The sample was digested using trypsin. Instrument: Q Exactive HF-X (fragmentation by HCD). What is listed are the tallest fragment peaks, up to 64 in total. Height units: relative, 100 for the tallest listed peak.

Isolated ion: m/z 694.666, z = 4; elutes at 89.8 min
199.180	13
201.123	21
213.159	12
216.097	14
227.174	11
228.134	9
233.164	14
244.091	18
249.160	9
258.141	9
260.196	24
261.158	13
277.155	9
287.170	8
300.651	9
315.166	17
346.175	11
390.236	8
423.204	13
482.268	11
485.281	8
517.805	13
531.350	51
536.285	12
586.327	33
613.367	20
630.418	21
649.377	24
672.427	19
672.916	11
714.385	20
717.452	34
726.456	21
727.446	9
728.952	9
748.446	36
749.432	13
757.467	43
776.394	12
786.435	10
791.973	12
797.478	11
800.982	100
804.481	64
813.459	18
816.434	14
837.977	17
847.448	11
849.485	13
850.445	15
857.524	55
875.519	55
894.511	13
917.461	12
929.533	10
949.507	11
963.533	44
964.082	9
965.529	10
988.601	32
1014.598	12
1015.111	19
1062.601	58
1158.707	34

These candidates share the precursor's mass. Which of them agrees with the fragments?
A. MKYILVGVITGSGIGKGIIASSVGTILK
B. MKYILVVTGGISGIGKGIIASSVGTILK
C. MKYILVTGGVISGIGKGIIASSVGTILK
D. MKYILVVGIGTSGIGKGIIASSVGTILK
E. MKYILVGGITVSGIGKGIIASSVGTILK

C, which is MKYILVTGGVISGIGKGIIASSVGTILK. Counting the matched b and y ions gives 19 for A, 21 for B, 24 for C, 19 for D and 19 for E.

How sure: firm, 99%
Peak labels: {"199.180": "internal IL-CO", "201.123": "internal VT", "213.159": "internal LV", "216.097": "internal TGG", "227.174": "internal IL", "228.134": "internal GIG", "249.160": "internal YI-CO", "260.196": "y2", "277.155": "internal YI", "315.166": "internal VTGG", "390.236": "internal YIL", "423.204": "b3", "482.268": "b9(2+)", "531.350": "y5", "536.285": "b4", "630.418": "y6", "649.377": "b5", "717.452": "y7", "728.952": "y15(2+)", "748.446": "b6", "757.467": "y16(2+)", "791.973": "y17-H2O(2+)", "800.982": "y17(2+)", "804.481": "y8", "837.977": "b17(2+)", "849.485": "b7", "857.524": "y18(2+)", "875.519": "y9", "894.511": "b18(2+)", "963.533": "b9", "964.082": "y21(2+)", "988.601": "y10", "1014.598": "y22(2+)", "1062.601": "b10", "1158.707": "y12"}